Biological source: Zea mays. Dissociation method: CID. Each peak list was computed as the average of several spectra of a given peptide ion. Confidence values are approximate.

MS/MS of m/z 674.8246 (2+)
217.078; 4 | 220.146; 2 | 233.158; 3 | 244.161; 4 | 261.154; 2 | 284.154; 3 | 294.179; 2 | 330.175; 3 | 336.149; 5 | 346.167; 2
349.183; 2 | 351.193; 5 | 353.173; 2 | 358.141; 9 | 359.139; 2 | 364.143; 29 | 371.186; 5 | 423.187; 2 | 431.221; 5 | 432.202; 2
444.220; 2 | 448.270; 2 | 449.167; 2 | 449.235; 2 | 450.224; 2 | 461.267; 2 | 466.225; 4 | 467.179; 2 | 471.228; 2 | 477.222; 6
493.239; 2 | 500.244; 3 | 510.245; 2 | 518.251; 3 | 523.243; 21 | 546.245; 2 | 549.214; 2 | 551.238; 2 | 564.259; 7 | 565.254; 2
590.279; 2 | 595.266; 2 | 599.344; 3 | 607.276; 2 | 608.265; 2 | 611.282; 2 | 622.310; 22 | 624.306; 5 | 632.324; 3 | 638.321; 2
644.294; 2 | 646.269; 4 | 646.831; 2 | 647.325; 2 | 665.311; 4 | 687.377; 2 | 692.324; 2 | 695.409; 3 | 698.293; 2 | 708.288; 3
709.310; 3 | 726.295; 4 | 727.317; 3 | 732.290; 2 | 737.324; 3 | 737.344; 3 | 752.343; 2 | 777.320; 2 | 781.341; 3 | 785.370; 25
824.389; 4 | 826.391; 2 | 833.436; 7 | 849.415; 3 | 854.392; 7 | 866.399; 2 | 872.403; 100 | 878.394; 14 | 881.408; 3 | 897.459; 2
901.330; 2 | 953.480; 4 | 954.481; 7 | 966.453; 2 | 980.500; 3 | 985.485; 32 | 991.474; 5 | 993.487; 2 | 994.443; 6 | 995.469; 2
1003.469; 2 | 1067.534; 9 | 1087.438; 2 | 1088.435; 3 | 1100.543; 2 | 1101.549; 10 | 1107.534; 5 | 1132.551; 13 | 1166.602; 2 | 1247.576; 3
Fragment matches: y2 +FK at 294.179 | y3 +G at 351.193 | y4 +D at 466.225 | y5 +G at 523.243 | y6 +V at 622.310 | y7 +Y at 785.370 | y8 +S at 872.403 | y9 +I at 985.485 | y9++ at 493.239 | y10 +F at 1132.551 | y11 +D at 1247.576 | b2 +TD at 217.078 | b3 +F at 364.143 | b4 +I at 477.222 | b5 +S at 564.259 | b6 +Y at 727.317 | b7 +V at 826.391 | y8-H2O at 854.392 | b5-H2O at 546.245 | b6-H2O at 709.310 | a3 at 336.149 | a4 at 449.235 | internal FI-CO at 233.158 | internal FI at 261.154 | b5 iso1 at 565.254
Potential peptides: {"TDFISYVGDGFK": 0.99}
Elemental formula: C63H89N13O20
Share of listed intensity explained: 57%
Cleavages seen: 10 of 11
Residues the ladder does not order: F11-K12